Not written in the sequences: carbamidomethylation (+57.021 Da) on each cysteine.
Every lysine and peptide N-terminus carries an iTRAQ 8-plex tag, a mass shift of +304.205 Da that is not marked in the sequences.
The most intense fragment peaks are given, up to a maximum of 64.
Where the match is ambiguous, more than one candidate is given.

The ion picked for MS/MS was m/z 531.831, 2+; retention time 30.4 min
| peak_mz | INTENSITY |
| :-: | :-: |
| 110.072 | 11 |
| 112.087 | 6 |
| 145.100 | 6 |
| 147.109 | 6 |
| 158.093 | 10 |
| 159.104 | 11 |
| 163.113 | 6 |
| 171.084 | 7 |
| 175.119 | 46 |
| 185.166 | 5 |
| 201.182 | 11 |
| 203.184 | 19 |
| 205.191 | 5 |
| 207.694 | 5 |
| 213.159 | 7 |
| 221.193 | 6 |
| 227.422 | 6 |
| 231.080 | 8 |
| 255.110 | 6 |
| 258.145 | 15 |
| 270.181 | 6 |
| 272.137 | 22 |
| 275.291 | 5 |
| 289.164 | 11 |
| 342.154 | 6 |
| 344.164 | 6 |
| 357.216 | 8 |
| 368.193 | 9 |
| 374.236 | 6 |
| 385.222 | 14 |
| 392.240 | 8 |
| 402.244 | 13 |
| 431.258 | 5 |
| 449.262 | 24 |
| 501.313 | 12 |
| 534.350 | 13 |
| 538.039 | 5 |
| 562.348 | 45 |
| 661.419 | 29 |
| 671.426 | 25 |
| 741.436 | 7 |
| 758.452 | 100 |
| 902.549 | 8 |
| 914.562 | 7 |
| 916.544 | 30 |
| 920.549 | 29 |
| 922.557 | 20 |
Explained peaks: 175.119 -> y1 +R; 289.164 -> y2 +N; 402.244 -> y3 +L; 501.313 -> y4 +V; 671.426 -> y6 +GI; 392.240 -> b1 +S; 449.262 -> b2 +G; 562.348 -> b3 +I; 661.419 -> b4 +V; 158.093 -> y1-NH3; 272.137 -> y2-NH3; 385.222 -> y3-NH3; 431.258 -> b2-H2O; 534.350 -> a3; 185.166 -> int IV-CO; 213.159 -> int IV; 270.181 -> int GIV; 112.087 -> imm R-NH3
Assignment: SGIVLNR (99%)
Chemical formula: C39[13C]7H83N14[15N]O13
Calculated monoisotopic mass: 1061.6500 Da
Intensity explained: 45%
Bonds covered: 6 of 6
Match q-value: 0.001
Residues the ladder does not order: none

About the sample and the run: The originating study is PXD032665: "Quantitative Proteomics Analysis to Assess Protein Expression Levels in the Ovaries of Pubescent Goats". This one is from Capra hircus. Sample conditions: strain: Anhui white goat; material: ovary; itraq mix: prepubertal and pubertal ovaries. Proteins were cut into peptides with trypsin. Spectra from Q Exactive HF.